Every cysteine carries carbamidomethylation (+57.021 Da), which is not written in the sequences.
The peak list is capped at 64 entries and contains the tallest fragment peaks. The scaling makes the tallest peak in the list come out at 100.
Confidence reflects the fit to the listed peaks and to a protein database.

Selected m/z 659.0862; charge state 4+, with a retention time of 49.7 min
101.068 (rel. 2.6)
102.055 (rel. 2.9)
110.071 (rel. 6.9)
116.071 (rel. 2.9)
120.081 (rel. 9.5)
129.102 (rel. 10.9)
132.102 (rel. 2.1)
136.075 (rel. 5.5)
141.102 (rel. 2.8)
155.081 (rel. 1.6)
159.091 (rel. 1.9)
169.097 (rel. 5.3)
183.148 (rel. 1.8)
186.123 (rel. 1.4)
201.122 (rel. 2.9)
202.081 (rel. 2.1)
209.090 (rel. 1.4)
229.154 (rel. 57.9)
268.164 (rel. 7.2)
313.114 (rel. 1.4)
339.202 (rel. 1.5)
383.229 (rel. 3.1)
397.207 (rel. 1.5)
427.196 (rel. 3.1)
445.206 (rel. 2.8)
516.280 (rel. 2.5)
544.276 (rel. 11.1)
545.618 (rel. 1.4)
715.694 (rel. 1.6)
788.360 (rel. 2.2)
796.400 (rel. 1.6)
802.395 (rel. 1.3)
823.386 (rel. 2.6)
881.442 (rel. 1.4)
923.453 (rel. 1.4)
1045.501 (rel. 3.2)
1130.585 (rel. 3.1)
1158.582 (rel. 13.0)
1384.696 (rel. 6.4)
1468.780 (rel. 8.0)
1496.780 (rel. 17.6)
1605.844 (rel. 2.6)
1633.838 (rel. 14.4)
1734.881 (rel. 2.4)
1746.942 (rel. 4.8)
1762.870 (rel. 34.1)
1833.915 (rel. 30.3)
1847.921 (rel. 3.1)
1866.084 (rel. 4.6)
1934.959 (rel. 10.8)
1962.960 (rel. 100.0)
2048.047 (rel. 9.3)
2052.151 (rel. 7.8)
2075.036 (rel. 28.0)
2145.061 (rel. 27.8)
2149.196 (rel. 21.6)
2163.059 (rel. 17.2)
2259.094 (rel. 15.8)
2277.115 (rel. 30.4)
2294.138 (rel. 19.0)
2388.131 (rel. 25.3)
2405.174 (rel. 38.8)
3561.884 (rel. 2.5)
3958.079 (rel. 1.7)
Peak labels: 132.102: y1+ +L, 229.154: y2+ +P, 788.360: b7+, 1045.501: b10+ +SGL, 1158.582: b11+ +L, 1496.780: b14+ +PQI, 1633.838: b15+ +H, 1762.870: b16+ +E, 1833.915: b17+ +A, 1962.960: b18+ +E, 2163.059: b20+ +IS, 2277.115: b21+ +N, 2405.174: b22+ +Q, 802.395: b22+++, 339.202: y3-H2O+, 2145.061: b20-H2O+, 2259.094: b21-H2O+, 2388.131: b22-NH3+, 1130.585: a11+, 1468.780: a14+, 1605.844: a15+, 1734.881: a16+, 1934.959: a18+, 201.122: IS internal, 202.081: SN internal, 427.196: SNQP internal, 102.055: immonium E, 110.071: immonium H
Putative peptide: DRSASRDSGLLPQIHEAEISNQPL - secure, 99%
Share of listed intensity explained: 71%
Species: Mus musculus
Measured neutral mass: 2632.316 Da

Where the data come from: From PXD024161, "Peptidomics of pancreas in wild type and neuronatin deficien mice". Origin (species): Mus musculus. Protease digestion: not performed. Which instrument? Q Exactive.